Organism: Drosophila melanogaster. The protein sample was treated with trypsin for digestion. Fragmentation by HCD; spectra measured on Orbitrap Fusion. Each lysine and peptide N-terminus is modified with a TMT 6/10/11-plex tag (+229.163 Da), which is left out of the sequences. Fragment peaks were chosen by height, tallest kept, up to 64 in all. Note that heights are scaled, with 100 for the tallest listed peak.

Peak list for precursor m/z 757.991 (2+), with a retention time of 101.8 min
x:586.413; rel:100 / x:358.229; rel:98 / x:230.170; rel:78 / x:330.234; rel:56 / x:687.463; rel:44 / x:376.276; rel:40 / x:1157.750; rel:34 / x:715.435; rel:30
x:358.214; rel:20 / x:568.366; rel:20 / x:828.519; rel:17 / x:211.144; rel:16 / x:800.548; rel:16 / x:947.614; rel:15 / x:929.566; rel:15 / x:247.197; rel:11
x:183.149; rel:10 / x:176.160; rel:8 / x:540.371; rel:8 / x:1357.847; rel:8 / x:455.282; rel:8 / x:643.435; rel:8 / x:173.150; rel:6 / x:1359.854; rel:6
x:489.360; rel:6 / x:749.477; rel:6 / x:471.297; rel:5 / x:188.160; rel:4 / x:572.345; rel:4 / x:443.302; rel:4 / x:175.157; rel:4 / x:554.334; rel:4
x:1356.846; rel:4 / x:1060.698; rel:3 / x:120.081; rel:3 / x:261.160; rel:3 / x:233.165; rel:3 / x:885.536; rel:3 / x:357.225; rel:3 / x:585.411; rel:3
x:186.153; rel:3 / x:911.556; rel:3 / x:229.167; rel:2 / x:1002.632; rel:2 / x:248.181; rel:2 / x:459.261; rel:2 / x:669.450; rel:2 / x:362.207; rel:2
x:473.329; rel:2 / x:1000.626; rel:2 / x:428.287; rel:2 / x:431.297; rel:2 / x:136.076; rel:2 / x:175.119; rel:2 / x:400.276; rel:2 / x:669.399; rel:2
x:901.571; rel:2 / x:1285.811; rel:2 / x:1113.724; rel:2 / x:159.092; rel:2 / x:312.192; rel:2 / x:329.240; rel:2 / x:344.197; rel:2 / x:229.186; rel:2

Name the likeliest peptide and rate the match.
QPLFITPLK
P(correct): 99%

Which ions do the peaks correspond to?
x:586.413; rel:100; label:y3 / x:358.229; rel:98; label:b1 / x:230.170; rel:78; label:whole tag / x:330.234; rel:56; label:a1 / x:687.463; rel:44; label:y4 / x:376.276; rel:40; label:y1 / x:1157.750; rel:34; label:y8 / x:715.435; rel:30; label:b4
x:358.214; rel:20; label:int PLF / x:568.366; rel:20; label:b3 / x:828.519; rel:17; label:b5 / x:211.144; rel:16; label:int PL / x:800.548; rel:16; label:y5 / x:947.614; rel:15; label:y6 / x:929.566; rel:15; label:b6 / x:247.197; rel:11; label:?
x:183.149; rel:10; label:int PL-CO / x:176.160; rel:8; label:? / x:540.371; rel:8; label:a3 / x:1357.847; rel:8; label:? / x:455.282; rel:8; label:b2 / x:643.435; rel:8; label:? / x:173.150; rel:6; label:? / x:1359.854; rel:6; label:?
x:489.360; rel:6; label:y2 / x:749.477; rel:6; label:precursor-NH3²⁺ / x:471.297; rel:5; label:int PLFI / x:188.160; rel:4; label:? / x:572.345; rel:4; label:int PLFIT / x:443.302; rel:4; label:? / x:175.157; rel:4; label:? / x:554.334; rel:4; label:?
x:1356.846; rel:4; label:? / x:1060.698; rel:3; label:y7 / x:120.081; rel:3; label:immonium F / x:261.160; rel:3; label:int LF / x:233.165; rel:3; label:int LF-CO / x:885.536; rel:3; label:? / x:357.225; rel:3; label:? / x:585.411; rel:3; label:?
x:186.153; rel:3; label:? / x:911.556; rel:3; label:b6-H2O / x:229.167; rel:2; label:? / x:1002.632; rel:2; label:? / x:248.181; rel:2; label:? / x:459.261; rel:2; label:int FITP / x:669.450; rel:2; label:y4-H2O / x:362.207; rel:2; label:int FIT
x:473.329; rel:2; label:? / x:1000.626; rel:2; label:? / x:428.287; rel:2; label:? / x:431.297; rel:2; label:? / x:136.076; rel:2; label:? / x:175.119; rel:2; label:? / x:400.276; rel:2; label:? / x:669.399; rel:2; label:int PLFITP
x:901.571; rel:2; label:a6 / x:1285.811; rel:2; label:? / x:1113.724; rel:2; label:? / x:159.092; rel:2; label:? / x:312.192; rel:2; label:int ITP / x:329.240; rel:2; label:? / x:344.197; rel:2; label:int FIT-H2O / x:229.186; rel:2; label:?